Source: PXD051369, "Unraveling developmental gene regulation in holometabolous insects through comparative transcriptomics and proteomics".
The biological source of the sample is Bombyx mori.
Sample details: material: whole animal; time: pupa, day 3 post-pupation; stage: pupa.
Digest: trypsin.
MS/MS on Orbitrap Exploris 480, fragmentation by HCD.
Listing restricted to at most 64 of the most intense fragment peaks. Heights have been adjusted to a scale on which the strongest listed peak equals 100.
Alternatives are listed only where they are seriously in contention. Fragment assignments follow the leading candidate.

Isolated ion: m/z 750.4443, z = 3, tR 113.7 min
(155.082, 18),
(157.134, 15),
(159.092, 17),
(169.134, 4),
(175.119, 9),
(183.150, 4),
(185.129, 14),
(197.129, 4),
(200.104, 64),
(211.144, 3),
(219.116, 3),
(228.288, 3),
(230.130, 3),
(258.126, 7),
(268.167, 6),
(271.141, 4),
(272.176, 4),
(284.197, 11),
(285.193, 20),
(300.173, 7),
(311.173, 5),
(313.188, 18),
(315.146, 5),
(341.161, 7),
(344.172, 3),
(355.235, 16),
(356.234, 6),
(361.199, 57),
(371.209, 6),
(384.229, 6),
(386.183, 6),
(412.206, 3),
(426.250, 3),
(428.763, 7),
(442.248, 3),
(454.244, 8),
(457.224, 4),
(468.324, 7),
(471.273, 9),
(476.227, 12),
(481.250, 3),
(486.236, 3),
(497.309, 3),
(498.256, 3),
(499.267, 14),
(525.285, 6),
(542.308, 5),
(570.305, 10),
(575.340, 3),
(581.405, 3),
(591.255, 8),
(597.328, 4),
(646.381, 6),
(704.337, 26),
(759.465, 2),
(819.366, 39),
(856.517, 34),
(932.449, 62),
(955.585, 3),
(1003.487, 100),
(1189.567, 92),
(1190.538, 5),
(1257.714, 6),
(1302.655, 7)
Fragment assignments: 157.134 = a2+ | 185.129 = b2+ | 284.197 = b3+ | 355.235 = b4+ | 428.763 = y8++ | 468.324 = b5+ | 575.340 = y5+ | 581.405 = b6+ | 646.381 = y6+ | 759.465 = y7+ | 856.517 = y8+ | 955.585 = y9+ | 1257.714 = y12+
Best hit: AIVAIITNPVNSTVPIASEVLK
Conf.: very high, 99%
Runners-up: n/a
Modifications: none
Calculated monoisotopic mass: 2248.3042 Da
Error: +3.0 ppm
Matched intensity: 15%
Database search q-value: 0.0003
Species: Bombyx mori
Order taken from the database: A1-I2, T7-V10, N11-T13, S18-K22